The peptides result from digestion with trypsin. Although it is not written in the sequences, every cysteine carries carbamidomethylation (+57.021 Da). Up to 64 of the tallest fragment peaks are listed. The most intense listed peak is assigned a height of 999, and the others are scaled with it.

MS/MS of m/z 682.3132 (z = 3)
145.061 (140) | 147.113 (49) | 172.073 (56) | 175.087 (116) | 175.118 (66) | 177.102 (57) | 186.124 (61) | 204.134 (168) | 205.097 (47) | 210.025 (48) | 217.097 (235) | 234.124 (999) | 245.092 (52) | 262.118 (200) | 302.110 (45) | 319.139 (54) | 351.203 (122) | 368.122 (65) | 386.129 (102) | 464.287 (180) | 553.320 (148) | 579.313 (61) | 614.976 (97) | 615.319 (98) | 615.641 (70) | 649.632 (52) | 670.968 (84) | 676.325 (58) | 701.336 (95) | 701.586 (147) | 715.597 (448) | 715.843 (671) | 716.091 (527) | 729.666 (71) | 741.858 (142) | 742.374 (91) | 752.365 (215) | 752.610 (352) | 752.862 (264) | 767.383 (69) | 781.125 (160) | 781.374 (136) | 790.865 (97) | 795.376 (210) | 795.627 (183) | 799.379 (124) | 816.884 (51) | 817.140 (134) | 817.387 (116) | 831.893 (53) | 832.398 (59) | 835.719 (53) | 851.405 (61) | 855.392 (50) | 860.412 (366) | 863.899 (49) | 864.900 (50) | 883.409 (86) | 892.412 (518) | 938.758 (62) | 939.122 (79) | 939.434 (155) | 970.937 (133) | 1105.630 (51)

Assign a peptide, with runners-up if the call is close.
#1 NFGEDM[Oxidation]DDERLKDLFGK - 99%

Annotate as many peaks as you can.
a2 = 234.124, y15²⁺ = 892.412, y15-CH4SO²⁺ = 860.412, b2 = 262.118, y4 = 464.287, y2 = 204.134, y9²⁺ = 553.320, y12²⁺ = 741.858, y13²⁺ = 799.379, y3 = 351.203, y13-NH3²⁺ = 790.865, y15-H2O²⁺ = 883.409, y13-CH4SO²⁺ = 767.383, y2-H2O = 186.124, y5 = 579.313, b3 = 319.139, b2-NH3 = 245.092, y9 = 1105.630, y14-NH3²⁺ = 855.392, y1 = 147.113, y14²⁺ = 863.899, b3-NH3 = 302.110